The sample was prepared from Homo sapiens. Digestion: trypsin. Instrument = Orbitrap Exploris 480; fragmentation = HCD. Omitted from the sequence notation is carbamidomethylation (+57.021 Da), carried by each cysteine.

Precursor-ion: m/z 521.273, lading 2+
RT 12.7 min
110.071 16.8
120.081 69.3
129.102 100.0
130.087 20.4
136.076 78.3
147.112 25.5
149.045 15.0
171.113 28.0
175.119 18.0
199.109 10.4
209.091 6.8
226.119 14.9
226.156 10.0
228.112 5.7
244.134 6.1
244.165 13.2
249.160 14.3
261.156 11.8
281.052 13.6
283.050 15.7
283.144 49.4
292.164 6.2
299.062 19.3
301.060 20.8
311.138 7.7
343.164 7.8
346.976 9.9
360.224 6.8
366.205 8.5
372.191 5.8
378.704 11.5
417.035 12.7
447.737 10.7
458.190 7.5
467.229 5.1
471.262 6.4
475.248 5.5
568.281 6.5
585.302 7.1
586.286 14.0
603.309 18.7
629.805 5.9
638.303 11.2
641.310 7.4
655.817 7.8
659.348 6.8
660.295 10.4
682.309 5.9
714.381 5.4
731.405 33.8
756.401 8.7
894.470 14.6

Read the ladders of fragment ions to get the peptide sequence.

For precursor m/z 521.273 and charge 2+: neutral mass 1040.531 Da.

We read the y series from the C-terminus, starting from water plus a proton (19.018):
y1 147.112: +128.094 = K
y2 261.156: +114.044 = N
y3 360.224: +99.068 = V
y4 475.248: +115.024 = D
y5 603.309: +128.061 = Q
y6 731.405: +128.096 = K
y7 894.470: +163.065 = Y
Difference between MH+ and the last y ion: 147.07 = F

In the b series, reading runs from the N-terminus and begins at a proton (1.007):
b2 311.138: +310.131 = a gap that could be F + Y
b? 682.309: +371.171 = unidentified residues
Delta (MH+ - H2O - last b): 341.22 = unidentified residues

The assignment is FYKQDVNK, and calculation gives its mass as 1040.529 Da.

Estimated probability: 0.99
Marked peaks:
- imm. F, 120.081
- y(1)-H2O+, 129.102
- y(1)-NH3+, 130.087
- imm. Y, 136.076
- y(1)+, 147.112
- y(2)-NH3+, 244.134
- y(2)+, 261.156
- a(2)+, 283.144
- internal YK, 292.164
- b(2)+, 311.138
- y(3)+, 360.224
- y(6)++, 366.205
- y(7)++, 447.737
- y(4)+, 475.248
- y(5)-H2O+, 585.302
- y(5)-NH3+, 586.286
- y(5)+, 603.309
- b(5)+, 682.309
- y(6)-NH3+, 714.381
- y(6)+, 731.405
- y(7)+, 894.470